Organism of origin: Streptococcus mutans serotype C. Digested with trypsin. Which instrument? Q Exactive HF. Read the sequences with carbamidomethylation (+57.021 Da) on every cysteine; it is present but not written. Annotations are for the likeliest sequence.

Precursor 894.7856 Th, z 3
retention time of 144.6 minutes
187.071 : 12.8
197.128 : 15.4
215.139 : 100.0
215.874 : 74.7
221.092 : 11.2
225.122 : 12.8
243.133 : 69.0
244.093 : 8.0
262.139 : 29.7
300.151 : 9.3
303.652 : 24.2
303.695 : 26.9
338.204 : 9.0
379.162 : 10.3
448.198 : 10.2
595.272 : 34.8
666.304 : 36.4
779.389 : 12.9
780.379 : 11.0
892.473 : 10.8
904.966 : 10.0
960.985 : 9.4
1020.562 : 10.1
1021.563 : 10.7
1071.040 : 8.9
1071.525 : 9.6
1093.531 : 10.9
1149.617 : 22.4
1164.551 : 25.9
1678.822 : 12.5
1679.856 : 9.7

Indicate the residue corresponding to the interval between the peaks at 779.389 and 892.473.
Spacing 113.084 -> leucine or isoleucine (L/I), residue mass 113.084.

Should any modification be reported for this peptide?
No modification to report.

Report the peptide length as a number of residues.
24 residues in total.

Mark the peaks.
y2 +DK = 262.139; y4 +AD = 448.198; y5 +F = 595.272; y6 +A = 666.304; y7 +L = 779.389; y8 +L = 892.473; y9 +K = 1020.562; y10 +E = 1149.617; y15 = 1678.822; y17++ +LE = 960.985; y19++ +GY = 1071.040; b2 +EL = 243.133; b2-H2O = 225.122; b3-H2O = 338.204; a2 = 215.139; internal GE = 187.071; internal GY = 221.092; internal GEG = 244.093; internal IGE = 300.151; y9 M+1 = 1021.563

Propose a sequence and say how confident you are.
ELIGEGYLEDATELEKLLAFADDK
Probability correct: 0.99

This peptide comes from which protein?
Alpha-1,4 glucan phosphorylase (glgP, A0AAX1K2T9), residues 434 to 457.

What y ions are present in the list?
y2, y4, y5, y6, y7, y8, y9, y10, y15, y17 and y19.